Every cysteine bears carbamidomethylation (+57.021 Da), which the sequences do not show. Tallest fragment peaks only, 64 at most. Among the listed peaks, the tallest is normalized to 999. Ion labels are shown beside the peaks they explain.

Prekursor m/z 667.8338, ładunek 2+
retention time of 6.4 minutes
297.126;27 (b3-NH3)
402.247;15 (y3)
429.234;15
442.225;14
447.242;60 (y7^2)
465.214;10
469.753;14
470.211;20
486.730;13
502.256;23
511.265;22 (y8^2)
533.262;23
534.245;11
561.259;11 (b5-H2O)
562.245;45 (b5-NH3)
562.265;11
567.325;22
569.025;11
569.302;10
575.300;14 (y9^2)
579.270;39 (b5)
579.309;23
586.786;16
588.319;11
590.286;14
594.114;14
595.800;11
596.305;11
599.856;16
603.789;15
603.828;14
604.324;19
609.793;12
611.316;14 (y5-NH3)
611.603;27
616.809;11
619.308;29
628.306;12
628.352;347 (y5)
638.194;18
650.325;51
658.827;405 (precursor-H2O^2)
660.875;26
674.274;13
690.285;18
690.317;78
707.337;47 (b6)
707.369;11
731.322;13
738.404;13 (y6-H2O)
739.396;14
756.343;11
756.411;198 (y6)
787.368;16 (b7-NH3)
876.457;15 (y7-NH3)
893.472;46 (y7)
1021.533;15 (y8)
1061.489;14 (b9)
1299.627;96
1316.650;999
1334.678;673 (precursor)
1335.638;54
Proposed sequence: QGQQHQPEQVR
Posterior probability: 0.99
PTMs: none; Molecular formula: C54H87N21O19; Error: +3.2 ppm; Matched intensity: 52%; Backbone bonds with an ion: 7 of 10; Observed mass: 1333.653 Da; Order not shown by the fragments: Q1-G2, P7-E8, V10-R11

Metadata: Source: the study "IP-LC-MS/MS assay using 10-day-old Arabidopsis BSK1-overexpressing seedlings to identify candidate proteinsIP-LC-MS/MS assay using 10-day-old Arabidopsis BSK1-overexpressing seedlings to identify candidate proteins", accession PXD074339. Sampled organism(s): Arabidopsis thaliana. Sample conditions: material: seedlings; time: 10 days; extract: anti-GFP immunoprecipitation. The proteins were cleaved with trypsin. Fragmentation: CID; instrument: timsTOF Pro.